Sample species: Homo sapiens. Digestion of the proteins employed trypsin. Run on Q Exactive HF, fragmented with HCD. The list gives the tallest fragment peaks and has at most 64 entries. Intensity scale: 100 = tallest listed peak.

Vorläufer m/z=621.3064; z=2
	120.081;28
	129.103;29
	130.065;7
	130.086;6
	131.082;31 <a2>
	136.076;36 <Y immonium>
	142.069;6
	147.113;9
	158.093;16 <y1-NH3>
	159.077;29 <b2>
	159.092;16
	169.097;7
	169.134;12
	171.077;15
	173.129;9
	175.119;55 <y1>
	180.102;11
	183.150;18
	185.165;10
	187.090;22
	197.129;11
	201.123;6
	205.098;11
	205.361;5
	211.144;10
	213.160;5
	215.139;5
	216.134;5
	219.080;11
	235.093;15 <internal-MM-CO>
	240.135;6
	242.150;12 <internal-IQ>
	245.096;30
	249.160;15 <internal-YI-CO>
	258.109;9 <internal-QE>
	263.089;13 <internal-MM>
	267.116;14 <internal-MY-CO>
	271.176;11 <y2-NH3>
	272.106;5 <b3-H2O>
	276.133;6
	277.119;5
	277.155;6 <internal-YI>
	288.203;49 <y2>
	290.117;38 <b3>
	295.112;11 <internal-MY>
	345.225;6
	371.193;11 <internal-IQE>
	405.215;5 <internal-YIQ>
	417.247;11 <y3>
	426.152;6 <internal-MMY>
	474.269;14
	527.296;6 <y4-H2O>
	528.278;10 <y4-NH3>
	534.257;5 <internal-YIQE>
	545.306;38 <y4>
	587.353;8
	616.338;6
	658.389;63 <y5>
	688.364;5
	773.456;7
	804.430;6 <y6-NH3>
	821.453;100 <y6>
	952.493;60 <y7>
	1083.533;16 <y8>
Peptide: SAMMYIQELR - 99%
Explained intensity: 66%; Backbone bonds with an ion: 8 of 9; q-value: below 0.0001; Taxon: Homo sapiens; Neutral mass: 1240.598 Da; Order not shown by the fragments: S1-A2